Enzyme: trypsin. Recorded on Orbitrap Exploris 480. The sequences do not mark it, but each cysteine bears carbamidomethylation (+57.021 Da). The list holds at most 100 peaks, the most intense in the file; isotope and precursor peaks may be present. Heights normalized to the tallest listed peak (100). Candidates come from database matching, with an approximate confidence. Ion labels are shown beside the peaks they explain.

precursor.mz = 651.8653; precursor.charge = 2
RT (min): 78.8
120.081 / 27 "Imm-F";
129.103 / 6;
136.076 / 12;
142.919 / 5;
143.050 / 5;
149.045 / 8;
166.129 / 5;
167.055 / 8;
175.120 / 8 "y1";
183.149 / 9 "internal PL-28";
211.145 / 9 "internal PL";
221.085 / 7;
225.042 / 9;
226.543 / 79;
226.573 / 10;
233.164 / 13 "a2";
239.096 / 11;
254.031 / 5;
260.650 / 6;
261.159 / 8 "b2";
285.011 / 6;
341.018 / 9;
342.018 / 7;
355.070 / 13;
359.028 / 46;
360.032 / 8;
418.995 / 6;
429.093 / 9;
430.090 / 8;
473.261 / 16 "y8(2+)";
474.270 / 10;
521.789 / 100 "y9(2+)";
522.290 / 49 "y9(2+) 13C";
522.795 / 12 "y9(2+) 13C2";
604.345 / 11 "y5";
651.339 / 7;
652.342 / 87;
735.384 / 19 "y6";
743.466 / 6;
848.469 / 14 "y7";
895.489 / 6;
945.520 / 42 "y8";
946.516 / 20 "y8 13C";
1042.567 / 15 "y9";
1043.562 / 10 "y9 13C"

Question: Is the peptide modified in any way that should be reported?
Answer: Negative.

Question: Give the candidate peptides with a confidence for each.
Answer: LFPPLMTSLQR
Assignment confidence: 99%
Other contenders: none in contention

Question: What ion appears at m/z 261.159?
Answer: Peak m/z 261.159 -> b2: the first 2 residues (LF), charge 1+.